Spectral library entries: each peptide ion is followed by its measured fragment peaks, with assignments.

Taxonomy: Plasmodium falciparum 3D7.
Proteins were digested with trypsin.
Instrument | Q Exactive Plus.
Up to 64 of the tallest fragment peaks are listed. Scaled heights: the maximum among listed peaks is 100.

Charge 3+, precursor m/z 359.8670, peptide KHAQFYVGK
{101.072, 9.7} [Q immonium]
{102.056, 4.5}
{110.072, 23.9} [H immonium]
{119.050, 5.6}
{120.081, 78.6} [F immonium]
{129.066, 5.3}
{129.103, 73.3} [y1-H2O]
{130.087, 32.3} [y1-NH3]
{136.076, 96.3} [Y immonium]
{147.113, 41.4} [y1]
{166.061, 4.9}
{169.104, 9.8} [b3++]
{173.129, 12.6}
{175.120, 8.5}
{183.113, 5.9}
{186.124, 21.1} [y2-H2O]
{187.108, 7.7} [y2-NH3]
{200.104, 6.9} [internal AQ]
{201.124, 5.3}
{202.083, 4.8}
{204.135, 100.0} [y2]
{209.105, 6.7} [internal HA]
{210.622, 8.0}
{224.619, 10.9} [b4-NH3++]
{231.127, 14.3}
{235.144, 12.7}
{237.099, 5.9}
{249.136, 25.6} [b2-NH3]
{252.109, 6.2}
{260.197, 8.4}
{266.162, 8.5} [b2]
{275.643, 8.9}
{283.145, 9.1} [internal FY-CO]
{284.156, 21.8}
{292.153, 4.9}
{292.670, 12.8}
{303.203, 55.7} [y3]
{311.140, 6.6} [internal FY]
{315.168, 6.4}
{320.172, 9.4} [b3-NH3]
{337.161, 4.9} [internal HAQ]
{337.200, 5.8} [b3]
{338.202, 6.1}
{343.177, 5.4}
{365.157, 11.8}
{365.688, 12.3}
{371.158, 4.7}
{371.230, 4.7}
{374.201, 11.0}
{381.218, 12.1}
{389.168, 7.2}
{390.247, 14.3}
{448.231, 17.0} [b4-NH3]
{456.762, 4.7}
{465.259, 5.0} [b4]
{466.267, 27.7} [y4]
{560.352, 7.3}
{578.275, 8.2}
{589.356, 4.6}
{595.301, 11.3} [b5-NH3]
{612.327, 6.7} [b5]
{613.335, 10.8} [y5]
{761.429, 5.0}
{775.390, 4.7} [b6]
Assignment confidence: firm, 99%

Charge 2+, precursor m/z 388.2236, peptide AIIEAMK
{102.056, 1.1} [E immonium]
{104.053, 3.3} [M immonium]
{110.072, 1.8}
{114.092, 1.2}
{120.081, 6.4}
{127.087, 1.7}
{129.103, 12.5} [y1-H2O]
{130.087, 7.7} [y1-NH3]
{136.076, 1.2}
{147.113, 17.3} [y1]
{157.134, 100.0} [a2]
{159.113, 2.0}
{175.091, 2.4}
{175.119, 2.3}
{177.103, 1.3}
{185.129, 20.6} [b2]
{199.181, 4.2} [internal II-CO]
{201.087, 3.1} [internal EA]
{201.124, 1.5}
{215.139, 5.8} [internal IE-CO]
{227.175, 1.4} [internal II]
{243.134, 15.2} [internal IE]
{260.143, 2.7} [y2-H2O]
{278.154, 17.9} [y2]
{296.163, 2.8} [y5++]
{303.178, 1.3}
{314.172, 29.9} [internal IEA]
{322.187, 1.1}
{332.128, 1.3} [internal EAM]
{349.191, 25.6} [y3]
{355.071, 2.7}
{369.213, 4.0}
{416.266, 1.7}
{417.217, 1.7}
{427.257, 1.1} [b4]
{433.219, 1.1}
{445.211, 2.3} [internal IEAM]
{460.222, 7.3} [y4-H2O]
{478.234, 23.4} [y4]
{489.269, 1.1}
{589.311, 1.0}
{591.318, 75.8} [y5]
{704.402, 3.7} [y6]
Assignment confidence: firm, 99%

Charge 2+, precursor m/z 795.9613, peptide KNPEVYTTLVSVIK
{101.071, 5.1}
{101.108, 4.0} [a1]
{110.072, 7.8}
{120.081, 15.2}
{129.103, 100.0} [y1-H2O]
{130.086, 7.5} [y1-NH3]
{136.076, 31.1} [Y immonium]
{143.118, 3.9}
{147.113, 15.9} [y1]
{159.092, 2.4}
{175.119, 4.0}
{184.108, 7.4} [internal NP-CO]
{187.108, 2.4} [internal VS]
{191.082, 2.4}
{195.077, 2.4}
{197.128, 2.4} [internal TL-H2O]
{198.124, 6.5}
{199.108, 6.7} [internal PE-CO]
{199.181, 6.8}
{201.123, 6.0}
{208.108, 9.3}
{209.093, 14.7} [internal PE-H2O]
{212.104, 11.1} [internal NP]
{215.140, 2.5} [internal TL]
{226.119, 26.9} [b2-NH3]
{227.103, 19.7} [internal PE]
{227.176, 4.3}
{243.146, 21.2} [b2]
{249.160, 16.2}
{260.197, 10.9} [y2]
{277.154, 8.8}
{326.173, 12.3} [internal PEV]
{341.146, 6.1} [internal NPE]
{440.213, 6.2} [internal NPEV]
{446.298, 14.3} [y4]
{458.230, 4.5} [b8-H2O++]
{469.240, 3.9} [b4]
{489.239, 3.8} [internal PEVY]
{545.367, 4.4} [y5]
{551.281, 4.2} [b5-NH3]
{568.309, 6.6} [b5]
{674.890, 18.4} [y12++]
{712.252, 6.1}
{759.488, 7.5} [y7]
{786.398, 6.1}
{787.450, 8.2} [precursor-NH3++]
{804.415, 3.8}
{860.549, 16.2} [y8]
{903.482, 5.2}
{972.499, 5.6}
{1023.613, 32.2} [y9]
{1028.443, 4.2}
{1046.547, 6.1} [b9]
{1071.562, 4.7}
{1122.686, 18.2} [y10]
{1200.532, 6.9}
{1214.628, 6.8} [b11-H2O]
{1232.651, 2.4} [b11]
{1251.733, 8.1} [y11]
{1314.610, 4.5}
{1348.777, 73.4} [y12]
{1462.828, 8.9} [y13]
{1463.812, 2.4}
{1473.746, 4.9}
Assignment confidence: firm, 99%